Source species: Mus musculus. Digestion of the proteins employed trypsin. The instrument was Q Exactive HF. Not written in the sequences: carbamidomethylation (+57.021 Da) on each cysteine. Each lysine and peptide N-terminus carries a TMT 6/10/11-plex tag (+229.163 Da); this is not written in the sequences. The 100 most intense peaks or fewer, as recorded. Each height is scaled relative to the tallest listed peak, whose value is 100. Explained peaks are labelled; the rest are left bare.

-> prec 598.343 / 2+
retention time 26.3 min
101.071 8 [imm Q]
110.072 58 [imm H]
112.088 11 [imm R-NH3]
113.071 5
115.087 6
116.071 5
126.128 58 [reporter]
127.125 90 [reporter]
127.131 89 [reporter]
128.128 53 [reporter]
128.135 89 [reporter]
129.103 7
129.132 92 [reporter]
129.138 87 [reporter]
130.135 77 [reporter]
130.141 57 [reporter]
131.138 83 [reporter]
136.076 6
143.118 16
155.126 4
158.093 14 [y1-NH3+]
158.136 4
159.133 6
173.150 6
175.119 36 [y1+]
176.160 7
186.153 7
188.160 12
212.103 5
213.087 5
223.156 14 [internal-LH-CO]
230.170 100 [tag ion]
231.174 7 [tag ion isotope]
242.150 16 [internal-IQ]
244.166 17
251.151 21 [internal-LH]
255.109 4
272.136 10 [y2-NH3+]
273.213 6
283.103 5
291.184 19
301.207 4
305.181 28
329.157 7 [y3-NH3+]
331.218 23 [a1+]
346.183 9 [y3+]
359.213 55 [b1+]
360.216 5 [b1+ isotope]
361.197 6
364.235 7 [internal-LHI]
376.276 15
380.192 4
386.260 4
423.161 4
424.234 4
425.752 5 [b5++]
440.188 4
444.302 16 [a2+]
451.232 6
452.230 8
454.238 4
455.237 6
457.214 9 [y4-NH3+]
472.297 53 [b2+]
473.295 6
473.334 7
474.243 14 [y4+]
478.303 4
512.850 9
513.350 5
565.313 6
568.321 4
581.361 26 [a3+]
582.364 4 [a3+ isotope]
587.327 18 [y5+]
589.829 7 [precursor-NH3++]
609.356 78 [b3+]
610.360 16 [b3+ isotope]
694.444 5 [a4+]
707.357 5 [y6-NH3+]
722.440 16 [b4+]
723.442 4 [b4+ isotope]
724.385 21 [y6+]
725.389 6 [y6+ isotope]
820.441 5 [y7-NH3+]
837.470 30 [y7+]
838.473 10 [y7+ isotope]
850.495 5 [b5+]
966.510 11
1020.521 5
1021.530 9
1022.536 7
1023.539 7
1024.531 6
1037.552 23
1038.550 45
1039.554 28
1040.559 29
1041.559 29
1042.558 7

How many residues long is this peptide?
8 residues in total.

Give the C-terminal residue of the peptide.
Arginine, R.

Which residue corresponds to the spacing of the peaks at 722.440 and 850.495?
The difference is 128.055, which corresponds to glutamine (Q), residue mass 128.059.

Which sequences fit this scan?
ELHIQGNR
P(correct): 99%
Next best: nothing close

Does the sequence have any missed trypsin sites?
Count: 0.